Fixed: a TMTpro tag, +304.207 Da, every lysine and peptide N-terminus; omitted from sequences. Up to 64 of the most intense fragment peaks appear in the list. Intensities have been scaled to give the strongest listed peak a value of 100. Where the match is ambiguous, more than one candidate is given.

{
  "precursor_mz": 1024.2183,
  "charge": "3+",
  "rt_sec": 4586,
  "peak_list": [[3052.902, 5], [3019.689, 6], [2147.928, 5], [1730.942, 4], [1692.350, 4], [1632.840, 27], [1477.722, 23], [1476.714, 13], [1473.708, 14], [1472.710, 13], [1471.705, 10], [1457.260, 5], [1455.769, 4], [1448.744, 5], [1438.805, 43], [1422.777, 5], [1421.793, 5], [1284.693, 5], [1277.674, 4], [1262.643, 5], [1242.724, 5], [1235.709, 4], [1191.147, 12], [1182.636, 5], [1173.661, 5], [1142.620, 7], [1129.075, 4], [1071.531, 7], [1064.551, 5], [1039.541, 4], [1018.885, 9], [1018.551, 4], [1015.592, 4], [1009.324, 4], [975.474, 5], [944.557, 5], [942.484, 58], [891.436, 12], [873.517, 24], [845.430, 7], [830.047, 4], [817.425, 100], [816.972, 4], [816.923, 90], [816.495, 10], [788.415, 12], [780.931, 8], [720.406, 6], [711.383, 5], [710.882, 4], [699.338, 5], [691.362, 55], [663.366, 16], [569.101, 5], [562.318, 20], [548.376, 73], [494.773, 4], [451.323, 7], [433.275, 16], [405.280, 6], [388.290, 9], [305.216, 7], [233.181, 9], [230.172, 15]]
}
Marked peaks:
y1 451.323
y2 548.376
y5 816.495
y6 873.517
y7 944.557
y8 1015.592
y10 1173.661
y13 1438.805
b1 433.275
b2 562.318
b3 691.362
b4 788.415
b7 1039.541
b10^2 710.882
b12 1632.840
b12^2 816.923
a1 405.280
a3 663.366
p-NH3^3 1018.551
intact tag 305.216
b10^2 iso1 711.383
b12^2 iso1 817.425
p-NH3^3 iso1 1018.885
Candidates, best first: {"QEEPPPGPQRPDPPASAAAGPGNPK": 0.99}
Mods: only the fixed ones | Calculated monoisotopic mass: 3069.6129 Da | Precursor error: +6.6 ppm | Bonds covered: 14 of 24 | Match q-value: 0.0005

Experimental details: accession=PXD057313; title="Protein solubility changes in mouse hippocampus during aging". Material from Mus musculus was analysed. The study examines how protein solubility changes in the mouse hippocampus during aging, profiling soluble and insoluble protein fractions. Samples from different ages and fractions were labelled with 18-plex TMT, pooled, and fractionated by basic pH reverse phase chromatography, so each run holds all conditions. Experimental condition: run type: fraction series; material: hippocampus; fraction: 27. Protein digestion was performed with trypsin. The measurements used Orbitrap Exploris 480 as the mass spectrometer and HCD for fragmentation.